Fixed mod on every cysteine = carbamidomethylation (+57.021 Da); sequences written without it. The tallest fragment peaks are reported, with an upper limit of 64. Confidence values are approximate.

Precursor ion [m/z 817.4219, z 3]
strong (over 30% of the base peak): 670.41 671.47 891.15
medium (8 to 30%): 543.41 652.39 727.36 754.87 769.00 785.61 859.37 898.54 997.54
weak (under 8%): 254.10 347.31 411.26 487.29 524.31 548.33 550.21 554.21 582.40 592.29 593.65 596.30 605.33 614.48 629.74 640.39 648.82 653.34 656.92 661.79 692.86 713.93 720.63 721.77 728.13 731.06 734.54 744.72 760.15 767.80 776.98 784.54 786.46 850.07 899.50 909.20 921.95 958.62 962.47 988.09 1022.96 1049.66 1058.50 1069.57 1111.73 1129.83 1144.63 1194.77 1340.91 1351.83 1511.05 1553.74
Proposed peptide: (+42.01)-ASASGAM(+15.99)AKHEQILVLDPPTDLK
Probability: 0.90
Alternatives: none
Chemical formula: C106H176N28O36S
Monoisotopic mass: 2449.2523 Da
Precursor mass error: -3.4 ppm
Matched intensity: 62%
Cleavages seen: 10 of 22
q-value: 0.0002
Observed mass: 2449.244 Da
Ions assigned:
* 254.10 = b3-H2O
* 487.29 = b6
* 614.48 = b12^2+
* 652.39 = y6-H2O
* 653.34 = y6-H2O 13C
* 670.41 = y6
* 671.47 = y6 13C
* 727.36 = b14^2+ or y20^3+
* 769.00 = b22^3+
* 776.98 = b15^2+
* 785.61 = y7
* 786.46 = y7 13C
* 891.15 = b17^2+
* 898.54 = y8
* 899.50 = y8 13C
* 909.20 = y16^2+
* 988.09 = b19^2+
* 997.54 = y9
* 1351.83 = y12

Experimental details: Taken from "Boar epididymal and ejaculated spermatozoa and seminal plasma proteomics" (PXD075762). Sample origin: Sus scrofa domesticus. Conditions of this sample: strain: Pietrain; material: epididymal spermatozoa; health: mature fertile; fraction: gel band 15; extract: SDS extraction, SDS-PAGE in-gel tryptic digest. The proteins had been digested by trypsin. Fragmentation: CID; instrument: LTQ Orbitrap Velos. Fragment m/z values are accurate only to about 0.5.